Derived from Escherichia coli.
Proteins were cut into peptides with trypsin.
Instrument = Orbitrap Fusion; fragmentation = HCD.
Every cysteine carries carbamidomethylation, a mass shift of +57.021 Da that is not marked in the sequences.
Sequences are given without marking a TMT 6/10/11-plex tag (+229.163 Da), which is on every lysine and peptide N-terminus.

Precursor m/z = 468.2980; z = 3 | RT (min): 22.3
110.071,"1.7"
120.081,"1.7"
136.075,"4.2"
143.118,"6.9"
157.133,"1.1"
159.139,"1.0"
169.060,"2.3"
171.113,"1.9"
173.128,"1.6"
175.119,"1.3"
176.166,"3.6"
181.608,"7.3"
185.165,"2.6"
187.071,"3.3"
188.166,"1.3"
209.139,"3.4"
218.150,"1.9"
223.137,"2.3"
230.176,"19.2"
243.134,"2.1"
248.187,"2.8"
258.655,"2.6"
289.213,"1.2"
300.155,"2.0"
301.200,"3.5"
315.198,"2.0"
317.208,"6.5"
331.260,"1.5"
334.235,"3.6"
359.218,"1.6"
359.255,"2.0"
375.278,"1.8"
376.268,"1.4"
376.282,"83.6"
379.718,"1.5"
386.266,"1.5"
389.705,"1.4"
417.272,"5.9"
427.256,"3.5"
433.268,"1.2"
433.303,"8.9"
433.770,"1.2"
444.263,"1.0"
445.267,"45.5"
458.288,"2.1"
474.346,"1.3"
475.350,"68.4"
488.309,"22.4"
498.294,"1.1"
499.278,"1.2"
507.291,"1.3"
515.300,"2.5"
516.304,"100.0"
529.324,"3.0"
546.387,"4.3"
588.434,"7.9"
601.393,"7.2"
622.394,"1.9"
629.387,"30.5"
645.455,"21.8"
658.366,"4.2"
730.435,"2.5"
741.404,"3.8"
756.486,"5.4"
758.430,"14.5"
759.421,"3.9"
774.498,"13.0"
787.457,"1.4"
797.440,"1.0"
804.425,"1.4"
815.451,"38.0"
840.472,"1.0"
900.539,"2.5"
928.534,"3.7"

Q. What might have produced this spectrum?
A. SQAIEGLVK [0.99]

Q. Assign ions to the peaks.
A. 143.118 GL-CO internal | 169.060 EG-H2O internal | 171.113 GL internal | 187.071 EG internal | 289.213 a1 | 317.208 b1 | 359.255 y1-NH3 | 376.282 y1 | 417.272 a2 | 427.256 b2-H2O | 445.267 b2 | 475.350 y2 | 488.309 a3 | 498.294 b3-H2O | 499.278 b3-NH3 | 516.304 b3 | 588.434 y3 | 601.393 a4 | 629.387 b4 | 645.455 y4 | 730.435 a5 | 741.404 b5-NH3 | 756.486 y5-H2O | 758.430 b5 | 774.498 y5 | 787.457 a6 | 797.440 b6-H2O | 815.451 b6 | 900.539 a7 | 928.534 b7